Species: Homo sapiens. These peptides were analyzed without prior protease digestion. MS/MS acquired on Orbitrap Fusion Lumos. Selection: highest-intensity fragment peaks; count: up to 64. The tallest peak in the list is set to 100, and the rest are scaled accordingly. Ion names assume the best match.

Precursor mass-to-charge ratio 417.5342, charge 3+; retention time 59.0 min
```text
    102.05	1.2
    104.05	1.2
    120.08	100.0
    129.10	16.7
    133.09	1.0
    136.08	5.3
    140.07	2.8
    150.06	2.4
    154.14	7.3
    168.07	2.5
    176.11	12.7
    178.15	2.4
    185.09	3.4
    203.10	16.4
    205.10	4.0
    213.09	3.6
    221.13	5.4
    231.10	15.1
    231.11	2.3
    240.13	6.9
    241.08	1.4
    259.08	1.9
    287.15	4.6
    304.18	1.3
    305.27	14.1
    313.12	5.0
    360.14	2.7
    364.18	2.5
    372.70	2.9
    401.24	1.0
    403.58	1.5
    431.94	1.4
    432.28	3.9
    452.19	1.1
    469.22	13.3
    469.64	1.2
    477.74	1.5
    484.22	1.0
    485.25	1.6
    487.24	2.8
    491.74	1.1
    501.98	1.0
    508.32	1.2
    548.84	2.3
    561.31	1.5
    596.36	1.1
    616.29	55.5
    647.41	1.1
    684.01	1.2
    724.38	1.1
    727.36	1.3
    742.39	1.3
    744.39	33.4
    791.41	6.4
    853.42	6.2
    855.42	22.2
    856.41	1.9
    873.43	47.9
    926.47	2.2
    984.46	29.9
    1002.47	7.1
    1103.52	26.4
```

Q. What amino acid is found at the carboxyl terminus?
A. Methionine, M.

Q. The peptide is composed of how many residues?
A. Number of residues: 9.

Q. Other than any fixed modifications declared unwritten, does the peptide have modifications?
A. No, nothing to report.

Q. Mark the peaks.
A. 150.06 -> y1+ +M; 313.12 -> y2+ +Y; 469.22 -> y3+ +R; 616.29 -> y4+ +F; 744.39 -> y5+ +K; 372.70 -> y5++; 873.43 -> y6+ +E; 1002.47 -> y7+ +E; 1103.52 -> y8+ +T; 452.19 -> y3-NH3+; 727.36 -> y5-NH3+; 364.18 -> y5-NH3++; 855.42 -> y6-H2O+; 984.46 -> y7-H2O+; 231.11 -> b2-H2O+; 221.13 -> a2+; 203.10 -> internal-TE-CO; 213.09 -> internal-TE-H2O; 231.10 -> internal-TE; 304.18 -> internal-FR; 360.14 -> internal-TEE; 561.31 -> internal-EKFR; 102.05 -> immonium E; 104.05 -> immonium M; 120.08 -> immonium F; 136.08 -> immonium Y

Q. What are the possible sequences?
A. FTEEKFRYM (0.99)

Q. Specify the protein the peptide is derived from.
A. Exonuclease 1 (EXO1, Q9UQ84), residues 210 to 218.

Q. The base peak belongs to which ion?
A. m/z 120.08 is immonium F: the immonium ion of phenylalanine.

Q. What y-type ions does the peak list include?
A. y1, y2, y3, y4, y5, y6, y7 and y8.

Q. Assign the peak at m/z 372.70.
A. m/z 372.70 is labelled y5++, which refers to the last 5 residues (KFRYM), charge 2+.